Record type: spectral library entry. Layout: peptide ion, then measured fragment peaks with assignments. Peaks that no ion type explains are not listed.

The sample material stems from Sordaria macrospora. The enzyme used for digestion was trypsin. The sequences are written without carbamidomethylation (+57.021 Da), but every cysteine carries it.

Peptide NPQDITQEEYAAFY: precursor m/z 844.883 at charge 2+
120.081:81.45 <imm. F>
136.076:100.00 <imm. Y>
182.081:12.49 <y1>
191.118:12.19 <int. AF-28>
207.113:2.39 <int. YA-28>
219.112:8.32 <int. AF>
235.108:5.37 <int. YA>
259.092:6.88 <int. EE>
329.150:33.18 <y2>
340.160:2.80 <b3>
341.145:6.68 <int. PQD>
359.156:3.12 <int. TQE>
387.151:3.63 <int. QEE>
454.230:4.86 <int. PQDI>
455.188:10.38 <b4>
488.197:5.67 <int. TQEE>
551.248:4.50 <b5-17>
568.272:27.64 <b5>
669.320:9.42 <b6>
779.363:5.43 <b7-18>
797.382:14.65 <b7>
908.406:2.21 <b8-18>
926.423:19.41 <b8>
1037.452:9.78 <b9-18>
1038.432:6.21 <b9-17>
1055.462:78.66 <b9>
1218.532:6.77 <b10>
1289.564:3.78 <b11>
1343.575:2.33 <b12-17>
Confidence in the match: probable

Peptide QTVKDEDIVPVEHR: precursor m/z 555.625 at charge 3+
169.133:4.91 <int. VP-28>
175.119:7.47 <y1>
197.128:2.20 <int. VP>
201.123:1.22 <int. TV>
312.178:10.60 <y2>
360.104:1.46 <int. DED>
399.686:2.32 <b7-18^2>
441.220:9.25 <y3>
463.231:1.17 <int. PVEH>
473.190:1.97 <int. DEDI>
488.199:1.90 <int. KDED>
540.288:7.98 <y4>
620.315:3.42 <y5-17>
637.342:100.00 <y5>
684.320:2.07 <b6-17>
736.409:3.99 <y6>
798.364:4.46 <b7-18>
799.344:9.08 <b7-17>
816.375:9.97 <b7>
911.450:5.63 <b8-18>
912.434:5.20 <b8-17>
929.460:7.98 <b8>
1010.513:1.70 <b9-18>
Confidence in the match: secure

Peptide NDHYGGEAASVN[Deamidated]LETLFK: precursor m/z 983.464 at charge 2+
147.113:15.98 <y1>
273.134:6.94 <int. HY-28>
276.170:6.39 <y2-18>
294.181:43.49 <y2>
301.130:21.16 <int. HY>
349.125:57.39 <b3-18>
367.136:100.00 <b3>
407.266:14.87 <y3>
502.202:21.20 <a4>
508.314:32.24 <y4>
512.190:4.01 <b4-18>
530.199:34.88 <b4>
587.218:11.18 <b5>
637.354:12.76 <y5>
644.242:6.32 <b6>
750.445:28.00 <y6>
773.282:19.69 <b7>
844.327:18.51 <b8>
865.461:14.52 <y7>
868.927:4.14 <y16^2>
915.355:23.85 <b9>
964.533:5.45 <y8>
1051.566:22.76 <y9>
1083.453:11.70 <b11-18>
1101.458:5.34 <b11>
1122.608:19.29 <y10>
1193.633:31.51 <y11>
1199.471:4.04 <b12-17>
1216.492:30.69 <b12>
1322.668:5.76 <y12>
1323.671:8.01 <y12+i>
1329.565:7.85 <b13>
1379.690:4.21 <y13>
1436.720:35.52 <y14>
1458.604:6.86 <b14>
1459.607:9.27 <b14+i>
1542.645:9.94 <b15-17>
1599.784:16.56 <y15>
1655.732:6.83 <b16-17>
Confidence in the match: secure